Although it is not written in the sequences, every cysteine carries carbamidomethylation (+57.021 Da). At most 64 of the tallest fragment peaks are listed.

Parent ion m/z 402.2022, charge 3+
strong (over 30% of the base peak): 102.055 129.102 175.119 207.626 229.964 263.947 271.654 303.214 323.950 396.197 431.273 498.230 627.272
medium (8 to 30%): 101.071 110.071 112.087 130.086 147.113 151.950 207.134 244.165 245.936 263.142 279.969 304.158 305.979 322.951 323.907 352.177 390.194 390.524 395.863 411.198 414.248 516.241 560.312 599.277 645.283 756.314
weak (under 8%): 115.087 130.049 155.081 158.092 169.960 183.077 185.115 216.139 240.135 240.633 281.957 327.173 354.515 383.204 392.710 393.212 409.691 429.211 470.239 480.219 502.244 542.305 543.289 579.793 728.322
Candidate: (ac)-TRESEEQKR (90%)
Modified residues: acetylation on the N-terminus | Monoisotopic mass: 1203.5844 Da | Error: +0.3 ppm | Cleavages seen: 7 of 8 | From protein: Glutamate dehydrogenase 1, mitochondrial (GLUD1, P00367) | Protein positions: 91-99 | Species: Homo sapiens | Precursor neutral mass: 1203.585 Da
Annotation: 101.071 immonium Q | 102.055 immonium E | 112.087 immonium R-NH3 | 158.092 y1-NH3 | 175.119 y1 | 207.626 y3-NH3^2 | 216.139 y3^2 | 271.654 y4-H2O^2 | 303.214 y2 | 354.515 y8^3 | 396.197 precursor-H2O^3 | 411.198 b3-H2O | 414.248 y3-NH3 | 429.211 b3 | 431.273 y3 | 498.230 b4-H2O | 516.241 b4 | 542.305 y4-H2O | 543.289 y4-NH3 | 560.312 y4 | 627.272 b5-H2O | 645.283 b5 | 756.314 b6-H2O

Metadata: The sample was taken from Homo sapiens. Recorded for this sample: run type: fraction series; material: kidney cortex biopsy, pooled; fraction: gel slice 12. The peptides result from digestion with trypsin. Recorded on Q Exactive HF.